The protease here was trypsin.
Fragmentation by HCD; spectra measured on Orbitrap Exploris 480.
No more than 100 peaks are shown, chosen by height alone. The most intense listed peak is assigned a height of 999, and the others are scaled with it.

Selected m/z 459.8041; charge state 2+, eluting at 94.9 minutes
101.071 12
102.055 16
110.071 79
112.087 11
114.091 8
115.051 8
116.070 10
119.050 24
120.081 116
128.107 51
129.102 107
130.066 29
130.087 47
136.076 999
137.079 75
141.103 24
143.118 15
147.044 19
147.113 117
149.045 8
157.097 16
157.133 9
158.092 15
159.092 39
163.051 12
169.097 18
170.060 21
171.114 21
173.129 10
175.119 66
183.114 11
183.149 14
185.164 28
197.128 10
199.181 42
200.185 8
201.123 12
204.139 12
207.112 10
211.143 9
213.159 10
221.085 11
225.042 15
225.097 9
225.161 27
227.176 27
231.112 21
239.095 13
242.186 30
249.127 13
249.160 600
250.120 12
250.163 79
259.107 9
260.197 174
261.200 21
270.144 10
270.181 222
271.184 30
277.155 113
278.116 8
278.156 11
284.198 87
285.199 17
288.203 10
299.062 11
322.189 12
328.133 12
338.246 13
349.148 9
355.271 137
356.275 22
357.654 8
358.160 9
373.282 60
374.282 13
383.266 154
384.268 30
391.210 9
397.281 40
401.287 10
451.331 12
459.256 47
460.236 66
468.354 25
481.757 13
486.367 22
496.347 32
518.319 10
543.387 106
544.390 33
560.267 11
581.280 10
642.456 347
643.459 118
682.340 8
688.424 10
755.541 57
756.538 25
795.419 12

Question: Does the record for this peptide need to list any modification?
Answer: None.

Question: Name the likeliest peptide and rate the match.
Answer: YIVGLIIK
Confidence: 99%

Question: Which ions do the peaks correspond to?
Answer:
136.076  Imm-Y
249.160  a2
642.456  y6
270.181  internal-IVG
260.197  y2
383.266  internal-IVGL
355.271  y3-H2O
643.459  y6 isotope
147.113  y1
277.155  b2
129.102  y1-H2O
543.387  y5
284.198  internal-GLI
250.163  a2 isotope
137.079  Imm-Y isotope
373.282  y3
755.541  y7
130.087  y1-NH3
199.181  internal-LI-CO
397.281  internal-GLII
544.390  y5 isotope
271.184  internal-IVG isotope
384.268  internal-IVGL isotope
242.186  y2-H2O
185.164  internal-IV-CO
227.176  internal-LI
756.538  y7 isotope
468.354  y4-H2O
356.275  y3-H2O isotope
486.367  y4
261.200  y2 isotope
171.114  internal-GL
285.199  internal-GLI isotope
157.097  internal-VG
143.118  internal-GL-CO
374.282  y3 isotope
278.156  b2 isotope
213.159  internal-IV
200.185  internal-LI-CO isotope

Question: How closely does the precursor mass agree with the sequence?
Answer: Calc. m/z 459.8048, error -1.5 ppm.

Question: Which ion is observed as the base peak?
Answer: What appears at m/z 136.076 is Imm-Y, namely the immonium ion of tyrosine.

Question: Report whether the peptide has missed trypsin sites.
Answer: No, none.